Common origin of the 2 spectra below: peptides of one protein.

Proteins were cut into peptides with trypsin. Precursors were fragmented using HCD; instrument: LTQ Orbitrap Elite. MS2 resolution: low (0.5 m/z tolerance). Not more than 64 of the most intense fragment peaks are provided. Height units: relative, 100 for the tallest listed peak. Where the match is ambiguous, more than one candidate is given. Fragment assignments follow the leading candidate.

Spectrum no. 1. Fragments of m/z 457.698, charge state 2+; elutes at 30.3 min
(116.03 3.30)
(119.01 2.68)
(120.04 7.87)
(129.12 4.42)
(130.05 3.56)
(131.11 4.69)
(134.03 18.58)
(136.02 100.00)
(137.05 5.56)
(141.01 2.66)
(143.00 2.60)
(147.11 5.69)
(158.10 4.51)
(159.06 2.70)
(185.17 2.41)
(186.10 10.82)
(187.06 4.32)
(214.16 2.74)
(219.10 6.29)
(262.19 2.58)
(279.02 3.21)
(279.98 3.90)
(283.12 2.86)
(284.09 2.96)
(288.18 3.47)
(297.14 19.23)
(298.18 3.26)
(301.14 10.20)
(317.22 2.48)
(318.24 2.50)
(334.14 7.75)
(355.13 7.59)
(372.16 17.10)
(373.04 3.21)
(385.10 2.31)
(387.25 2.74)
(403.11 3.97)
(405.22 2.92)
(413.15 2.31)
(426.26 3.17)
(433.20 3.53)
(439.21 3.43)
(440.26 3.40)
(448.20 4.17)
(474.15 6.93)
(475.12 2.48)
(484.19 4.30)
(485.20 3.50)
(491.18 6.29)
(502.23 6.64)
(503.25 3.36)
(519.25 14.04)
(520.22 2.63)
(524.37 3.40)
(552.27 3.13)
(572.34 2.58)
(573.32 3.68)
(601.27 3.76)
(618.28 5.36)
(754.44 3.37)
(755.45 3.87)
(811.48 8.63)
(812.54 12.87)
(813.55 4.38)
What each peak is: {"imm Y": 136.02, "y2": 297.14, "y1": 134.03, "b4": 372.16, "b5": 519.25, "b2": 186.10, "b3": 301.14, "imm F": 120.04, "b4-NH3": 355.13, "b5-NH3": 502.23, "b6": 618.28, "a2": 158.10, "b6-NH3": 601.27, "y1-H2O": 116.03, "b4 iso1": 373.04, "b3-NH3": 284.09, "b3-H2O": 283.12, "b5 iso1": 520.22}
Candidate: NADAFVYD
Posterior probability: 99%

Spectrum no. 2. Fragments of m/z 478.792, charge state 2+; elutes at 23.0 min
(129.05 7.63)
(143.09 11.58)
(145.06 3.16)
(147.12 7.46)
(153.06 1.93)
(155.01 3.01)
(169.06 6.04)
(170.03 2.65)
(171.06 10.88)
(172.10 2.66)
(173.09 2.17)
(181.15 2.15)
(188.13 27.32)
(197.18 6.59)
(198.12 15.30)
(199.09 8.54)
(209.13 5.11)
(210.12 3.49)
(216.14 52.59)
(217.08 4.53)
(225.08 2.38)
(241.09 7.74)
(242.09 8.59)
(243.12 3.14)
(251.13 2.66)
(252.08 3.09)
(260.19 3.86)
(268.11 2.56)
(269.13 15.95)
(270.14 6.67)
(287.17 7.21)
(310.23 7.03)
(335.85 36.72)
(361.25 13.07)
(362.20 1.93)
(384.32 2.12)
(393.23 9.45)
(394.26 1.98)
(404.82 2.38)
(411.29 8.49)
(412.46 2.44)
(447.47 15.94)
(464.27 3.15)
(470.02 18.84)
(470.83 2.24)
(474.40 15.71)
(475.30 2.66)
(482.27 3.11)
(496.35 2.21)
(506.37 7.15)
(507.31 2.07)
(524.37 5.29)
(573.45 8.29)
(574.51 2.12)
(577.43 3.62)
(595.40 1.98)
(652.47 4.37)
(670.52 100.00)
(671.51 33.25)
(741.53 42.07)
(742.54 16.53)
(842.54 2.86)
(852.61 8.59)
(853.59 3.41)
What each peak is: {"y6": 670.52, "b2": 216.14, "y7": 741.53, "y6(2+)": 335.85, "y6 iso1": 671.51, "a2": 188.13, "parent-H2O(2+)": 470.02, "y7 iso1": 742.54, "b3-H2O": 269.13, "y4": 474.40, "b2-H2O": 198.12, "y3": 361.25, "y5": 573.45, "y1": 147.12, "b3": 287.17, "y6-H2O": 652.47, "y2": 260.19, "y8": 842.54, "y4 iso1": 475.30, "b4": 384.32, "y5 iso1": 574.51, "y3 iso1": 362.20}
Candidate: NTAPVLTLK
Posterior probability: 99%

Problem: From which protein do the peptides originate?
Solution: SLH domain-containing protein (Ccel_3398, B8I1Q1, Ruminiclostridium cellulolyticum).

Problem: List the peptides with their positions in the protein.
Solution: NTAPVLTLK (423-431), NADAFVYD (731-738).

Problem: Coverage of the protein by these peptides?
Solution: 2% of the sequence (17 out of 974 residues).